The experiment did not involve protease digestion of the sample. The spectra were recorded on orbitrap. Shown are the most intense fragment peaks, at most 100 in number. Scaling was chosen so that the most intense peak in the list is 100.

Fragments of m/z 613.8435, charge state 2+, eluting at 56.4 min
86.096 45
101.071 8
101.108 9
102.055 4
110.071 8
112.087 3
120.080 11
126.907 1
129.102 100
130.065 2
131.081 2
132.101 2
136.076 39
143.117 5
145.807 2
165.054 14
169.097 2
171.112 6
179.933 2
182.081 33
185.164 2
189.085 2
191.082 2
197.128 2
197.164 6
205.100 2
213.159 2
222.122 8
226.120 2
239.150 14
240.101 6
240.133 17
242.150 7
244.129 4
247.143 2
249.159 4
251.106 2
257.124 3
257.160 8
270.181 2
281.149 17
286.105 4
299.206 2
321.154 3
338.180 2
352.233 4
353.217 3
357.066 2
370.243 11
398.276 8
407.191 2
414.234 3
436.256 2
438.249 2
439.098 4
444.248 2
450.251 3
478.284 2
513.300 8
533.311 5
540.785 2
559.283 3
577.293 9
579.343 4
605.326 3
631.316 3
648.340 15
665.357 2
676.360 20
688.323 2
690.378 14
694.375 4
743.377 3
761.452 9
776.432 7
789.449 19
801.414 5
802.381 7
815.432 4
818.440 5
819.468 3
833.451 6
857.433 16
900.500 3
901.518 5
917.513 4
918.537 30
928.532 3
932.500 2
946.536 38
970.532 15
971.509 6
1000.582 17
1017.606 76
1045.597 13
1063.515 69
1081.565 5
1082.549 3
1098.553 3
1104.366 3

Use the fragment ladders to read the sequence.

In neutral form, the 2+ precursor at m/z 613.8435 has a mass of 1225.672 Da.

From a start of water plus a proton (19.018), the y ions read from the C-terminal end:
y1 182.081: +163.063 = Y
y2 281.149: +99.068 = V
y? 579.343: +298.194 = residues not identified by this step
y? 694.375: +115.032 = D
y? 857.433: +163.058 = Y
y? 970.532: +113.099 = L/I
MH+ minus the last y ion: 256.15 = perhaps K + Q (order unknown)

b series (read from the N-terminus; start 1.007, a proton):
b2 257.160: +256.153 = perhaps K + Q (order unknown)
b3 370.243: +113.083 = L/I
b4 533.311: +163.068 = Y
b5 648.340: +115.029 = D
b6 776.432: +128.092 = K
b7 833.451: +57.019 = G
b8 946.536: +113.085 = L/I
b9 1045.597: +99.061 = V
Interval from the last b ion to the full peptide (MH+ less H2O): 163.07 = Y

Combined: [gap 256.153]LYDKGLVY. These steps give only the mass of each gap. I and L are not distinguished.

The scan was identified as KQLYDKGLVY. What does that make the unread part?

256.153 = KQ (calculated 256.154)
Peptide mass: 1225.671 Da (calculated).

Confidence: very high, 99%
What each peak is:
182.081  y1+
281.149  y2+
579.343  y5+
694.375  y6+
857.433  y7+
970.532  y8+
257.160  b2+
370.243  b3+
533.311  b4+
648.340  b5+
776.432  b6+
833.451  b7+
946.536  b8+
1045.597  b9+
676.360  y6-H2O+
1081.565  y9-NH3+
540.785  y9-H2O++
239.150  b2-H2O+
240.133  b2-NH3+
352.233  b3-H2O+
353.217  b3-NH3+
631.316  b5-NH3+
815.432  b7-H2O+
928.532  b8-H2O+
101.108  a1+
918.537  a8+
1017.606  a9+
605.326  precursor-NH3++
270.181  internal-GLV
299.206  internal-KGL
398.276  internal-KGLV
407.191  internal-YDK
414.234  internal-DKGL
86.096  L/I immonium
101.071  Q immonium
136.076  Y immonium